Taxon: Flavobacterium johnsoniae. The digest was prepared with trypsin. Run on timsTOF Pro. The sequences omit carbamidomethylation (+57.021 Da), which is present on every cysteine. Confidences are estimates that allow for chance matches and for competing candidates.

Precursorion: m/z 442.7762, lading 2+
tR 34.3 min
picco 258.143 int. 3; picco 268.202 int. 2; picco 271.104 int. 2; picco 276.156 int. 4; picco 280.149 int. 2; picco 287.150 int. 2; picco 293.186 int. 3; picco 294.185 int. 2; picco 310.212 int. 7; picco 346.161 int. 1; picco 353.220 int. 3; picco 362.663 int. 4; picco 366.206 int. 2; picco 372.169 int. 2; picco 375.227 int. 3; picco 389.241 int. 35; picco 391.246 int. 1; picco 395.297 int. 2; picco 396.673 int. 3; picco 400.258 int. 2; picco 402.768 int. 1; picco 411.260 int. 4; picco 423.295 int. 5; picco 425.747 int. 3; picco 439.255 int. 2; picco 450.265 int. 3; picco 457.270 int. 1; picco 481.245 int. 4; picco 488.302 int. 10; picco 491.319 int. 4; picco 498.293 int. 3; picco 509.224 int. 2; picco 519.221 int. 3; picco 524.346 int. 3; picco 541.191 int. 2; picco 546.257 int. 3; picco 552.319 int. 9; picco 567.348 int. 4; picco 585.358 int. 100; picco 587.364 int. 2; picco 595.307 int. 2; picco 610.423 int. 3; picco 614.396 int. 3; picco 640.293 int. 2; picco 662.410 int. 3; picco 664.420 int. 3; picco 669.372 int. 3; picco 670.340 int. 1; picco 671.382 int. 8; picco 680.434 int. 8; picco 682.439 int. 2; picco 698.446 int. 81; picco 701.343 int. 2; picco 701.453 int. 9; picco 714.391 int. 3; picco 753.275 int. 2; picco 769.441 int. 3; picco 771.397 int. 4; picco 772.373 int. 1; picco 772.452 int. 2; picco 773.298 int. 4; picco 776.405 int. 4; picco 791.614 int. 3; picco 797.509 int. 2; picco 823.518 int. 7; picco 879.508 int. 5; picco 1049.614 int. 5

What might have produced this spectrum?
SVLPVLEK, 99%

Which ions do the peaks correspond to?
y2 276.16
y3 389.24
y4 488.30
y5 585.36
y5(2+) 293.19
y6 698.45
y7 797.51
y2-H2O 258.14
y5-H2O 567.35
y6-H2O 680.43
int(VLP) 310.21
int(LPVL) 423.30
int(PVLE) 439.26

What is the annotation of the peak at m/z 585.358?
The annotation at m/z 585.358 is y5, which stands for the last 5 residues (PVLEK), charge 1+.